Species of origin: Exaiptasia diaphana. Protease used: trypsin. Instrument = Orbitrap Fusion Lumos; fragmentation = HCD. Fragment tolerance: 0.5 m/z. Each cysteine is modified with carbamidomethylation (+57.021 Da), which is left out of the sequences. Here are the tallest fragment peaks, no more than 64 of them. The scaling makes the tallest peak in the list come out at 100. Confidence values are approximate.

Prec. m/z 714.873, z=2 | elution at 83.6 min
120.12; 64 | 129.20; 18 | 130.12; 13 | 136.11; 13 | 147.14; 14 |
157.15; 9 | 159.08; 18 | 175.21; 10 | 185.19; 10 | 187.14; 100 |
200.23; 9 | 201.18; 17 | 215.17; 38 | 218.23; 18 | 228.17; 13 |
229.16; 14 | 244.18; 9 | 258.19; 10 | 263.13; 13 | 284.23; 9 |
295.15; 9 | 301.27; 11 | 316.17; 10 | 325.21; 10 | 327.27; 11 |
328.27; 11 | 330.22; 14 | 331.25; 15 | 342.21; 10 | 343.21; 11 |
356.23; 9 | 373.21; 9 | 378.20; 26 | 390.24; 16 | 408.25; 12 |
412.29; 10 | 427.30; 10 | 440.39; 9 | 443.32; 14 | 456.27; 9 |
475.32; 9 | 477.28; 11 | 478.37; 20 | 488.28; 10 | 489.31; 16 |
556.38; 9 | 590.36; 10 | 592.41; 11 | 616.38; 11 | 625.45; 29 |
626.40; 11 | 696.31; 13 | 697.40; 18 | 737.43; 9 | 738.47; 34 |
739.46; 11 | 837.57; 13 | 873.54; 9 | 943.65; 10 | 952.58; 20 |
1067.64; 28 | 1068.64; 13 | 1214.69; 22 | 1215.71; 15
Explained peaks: y1+ = 147.14, y2+ = 218.23, y3+ = 331.25, y4+ = 478.37, y5+ = 625.45, y6+ = 738.47, y7+ = 837.57, y8+ = 952.58, y9+ = 1067.64, y10+ = 1214.69, b2+ = 215.17, b4+ = 477.28, b5+ = 592.41, y1-H2O+ = 129.20, y2-H2O+ = 200.23, y2-NH3+ = 201.18, a2+ = 187.14, imm(F) = 120.12, y5+ M+1 = 626.40, y6+ M+1 = 739.46, y9+ M+1 = 1068.64, y10+ M+1 = 1215.71
Candidate peptides: {"DVFDDVIFFIAK": "99%"}
Mods: none; Elemental formula: C70H101N13O19; Theoretical neutral mass: 1427.7337 Da; Bonds covered: 10 of 11; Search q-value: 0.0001